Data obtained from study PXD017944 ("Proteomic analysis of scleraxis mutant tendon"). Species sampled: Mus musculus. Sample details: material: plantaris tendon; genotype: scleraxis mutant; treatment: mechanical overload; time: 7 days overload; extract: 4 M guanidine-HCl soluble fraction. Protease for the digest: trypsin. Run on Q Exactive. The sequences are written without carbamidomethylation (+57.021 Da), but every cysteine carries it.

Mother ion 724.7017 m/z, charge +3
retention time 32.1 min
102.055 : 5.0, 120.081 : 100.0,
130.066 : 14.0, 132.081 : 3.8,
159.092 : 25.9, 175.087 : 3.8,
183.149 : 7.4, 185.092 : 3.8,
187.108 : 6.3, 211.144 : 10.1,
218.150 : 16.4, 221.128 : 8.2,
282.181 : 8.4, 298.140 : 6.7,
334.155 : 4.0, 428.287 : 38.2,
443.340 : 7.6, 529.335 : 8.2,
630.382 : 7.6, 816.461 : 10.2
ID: VSETTQDSLTFFWTTPLAK
Confidence: 0.90
Molecular formula: C100H150N22O32
Calculated monoisotopic mass: 2171.0787 Da
Error: +2.1 ppm
Explained intensity: 86%
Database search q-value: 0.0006
Assigned peaks:
102.055	immonium E
120.081	immonium F
159.092	immonium W
183.149	internal-PL-CO
187.108	b2
211.144	internal-PL
218.150	y2
282.181	internal-PLA
298.140	b3-H2O
334.155	internal-FW
428.287	y4
529.335	y5
630.382	y6
816.461	y7